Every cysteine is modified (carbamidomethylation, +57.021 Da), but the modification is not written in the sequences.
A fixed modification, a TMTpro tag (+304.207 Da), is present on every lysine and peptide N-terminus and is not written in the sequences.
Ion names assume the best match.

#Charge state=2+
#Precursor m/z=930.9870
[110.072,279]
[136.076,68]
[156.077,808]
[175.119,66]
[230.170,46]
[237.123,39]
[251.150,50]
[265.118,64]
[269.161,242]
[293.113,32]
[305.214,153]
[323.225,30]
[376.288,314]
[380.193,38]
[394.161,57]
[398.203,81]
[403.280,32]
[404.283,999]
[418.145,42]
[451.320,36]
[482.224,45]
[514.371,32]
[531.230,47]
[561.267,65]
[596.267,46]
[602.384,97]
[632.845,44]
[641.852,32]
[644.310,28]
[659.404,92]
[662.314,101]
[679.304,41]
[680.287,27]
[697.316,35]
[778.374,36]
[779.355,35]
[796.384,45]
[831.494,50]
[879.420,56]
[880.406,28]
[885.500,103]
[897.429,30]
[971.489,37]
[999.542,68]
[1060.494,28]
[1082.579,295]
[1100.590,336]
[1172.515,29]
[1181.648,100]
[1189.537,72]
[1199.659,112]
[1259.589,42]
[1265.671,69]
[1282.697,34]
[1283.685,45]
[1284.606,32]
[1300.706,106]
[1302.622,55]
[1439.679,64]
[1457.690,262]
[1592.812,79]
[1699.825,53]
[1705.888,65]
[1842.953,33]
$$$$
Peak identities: 110.072 Imm-H | 136.076 Imm-Y | 156.077 y1 | 237.123 TY-CO internal | 251.150 y2-H2O | 265.118 TY internal | 269.161 y2 | 293.113 YE internal | 305.214 intact tag | 376.288 a1 | 380.193 y3-H2O | 394.161 TYE internal | 398.203 y3 | 404.283 b1 | 482.224 PTGPE internal | 561.267 y4 | 596.267 PTGPEN internal | 602.384 b3 | 659.404 b4 | 662.314 y5 | 885.500 b6 | 999.542 b7 | 1082.579 b8-H2O | 1100.590 b8 | 1181.648 b9-H2O | 1199.659 b9 | 1259.589 y11 | 1282.697 b10-H2O | 1283.685 b10-NH3 | 1300.706 b10 | 1439.679 y13-H2O | 1457.690 y13 | 1592.812 b12 | 1705.888 b13
Likeliest peptide: VPTGPENTVTYELH (99%)
Theoretical neutral mass: 1859.9590 Da; Precursor error: +0.2 ppm; Intensity explained: 81%; Protein: Dynactin subunit 2 isoform X1 (DCTN2, A0A9F2QVX9); Location: 205-218; Neutral mass: 1859.959 Da

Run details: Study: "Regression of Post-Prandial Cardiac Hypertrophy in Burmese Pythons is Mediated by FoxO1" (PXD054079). The sample material stems from Python bivittatus. Sample conditions: material: heart ventricle tissue; mixed: pooled feeding timepoints (TMT multiplex). Digestion: trypsin. The measurements were made on Q Exactive HF-X. The software merged each recognised isotope cluster into one peak at charge 1.